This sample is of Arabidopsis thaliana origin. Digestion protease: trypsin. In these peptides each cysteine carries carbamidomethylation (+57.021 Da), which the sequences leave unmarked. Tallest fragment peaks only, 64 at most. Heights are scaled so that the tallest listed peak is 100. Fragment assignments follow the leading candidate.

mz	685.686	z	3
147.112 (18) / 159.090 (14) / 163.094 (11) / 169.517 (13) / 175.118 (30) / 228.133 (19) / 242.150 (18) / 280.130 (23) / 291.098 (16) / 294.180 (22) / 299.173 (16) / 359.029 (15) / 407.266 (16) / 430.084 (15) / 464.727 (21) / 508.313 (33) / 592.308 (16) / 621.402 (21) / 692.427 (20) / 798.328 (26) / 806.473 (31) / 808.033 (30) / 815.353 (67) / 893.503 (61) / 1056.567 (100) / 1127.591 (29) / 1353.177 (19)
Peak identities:
- 147.11: y1 +K
- 294.18: y2 +F
- 407.27: y3 +L
- 508.31: y4 +T
- 621.40: y5 +I
- 692.43: y6 +A
- 806.47: y7 +N
- 893.50: y8 +S
- 1056.57: y9 +Y
- 1127.59: y10 +A
- 228.13: b2 +LN
- 815.35: b8
- 798.33: b8-NH3
Putative IDs:
1) LNDTEGANLAYSNAITLFK, high, 99%
Modifications: none; Elemental formula: C91H143N23O31; Theoretical neutral mass: 2054.0320 Da; Observed mass: 2054.036 Da